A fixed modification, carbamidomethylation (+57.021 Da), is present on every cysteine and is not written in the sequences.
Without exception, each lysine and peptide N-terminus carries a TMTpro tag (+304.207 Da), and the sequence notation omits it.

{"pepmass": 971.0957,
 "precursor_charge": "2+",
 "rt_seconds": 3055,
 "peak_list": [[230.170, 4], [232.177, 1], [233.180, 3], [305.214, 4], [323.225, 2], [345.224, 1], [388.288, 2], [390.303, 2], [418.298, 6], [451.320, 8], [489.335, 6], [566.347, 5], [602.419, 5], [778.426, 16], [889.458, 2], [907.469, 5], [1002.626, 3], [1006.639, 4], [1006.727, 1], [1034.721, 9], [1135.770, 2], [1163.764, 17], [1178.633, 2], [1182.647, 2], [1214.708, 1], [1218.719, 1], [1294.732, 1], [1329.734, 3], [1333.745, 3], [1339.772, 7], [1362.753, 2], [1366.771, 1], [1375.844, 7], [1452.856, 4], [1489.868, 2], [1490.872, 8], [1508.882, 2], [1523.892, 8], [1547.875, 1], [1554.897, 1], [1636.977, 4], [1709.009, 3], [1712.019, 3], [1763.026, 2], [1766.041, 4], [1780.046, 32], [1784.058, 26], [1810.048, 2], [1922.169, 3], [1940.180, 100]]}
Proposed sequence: LAIKEPDDK (confidence 99%)
Modified residues: only the fixed ones
Molecular formula: C69[13C]21H152N14[15N]6O25
Monoisotopic mass: 1940.1764 Da
Precursor error: +0.2 ppm
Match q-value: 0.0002
Source protein: ATP-dependent 6-phosphofructokinase, platelet type (Pfkp, P47860)
Stretches of unproven order: P6-D7
Annotation:
ion	m/z
y1	451.320
y2	566.347
y4	778.426
y5	907.469
y6	1339.772
y7	1452.856
y8	1523.892
b1	418.298
b2	489.335
b3	602.419
b4	1034.721
b5	1163.764
b7	1375.844
b8	1490.872
y5-18	889.458
a1	390.303
a4	1006.727
a5	1135.770
cleaved tag	305.214

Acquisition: The biological material was derived from Rattus norvegicus. Sample details: material: hippocampus; time: aged (70 weeks old at start); tmt mix: ethanol gavage and water gavage rats; fraction: 9. The proteins were cleaved with trypsin. Tandem mass spectra were obtained on Q Exactive HF.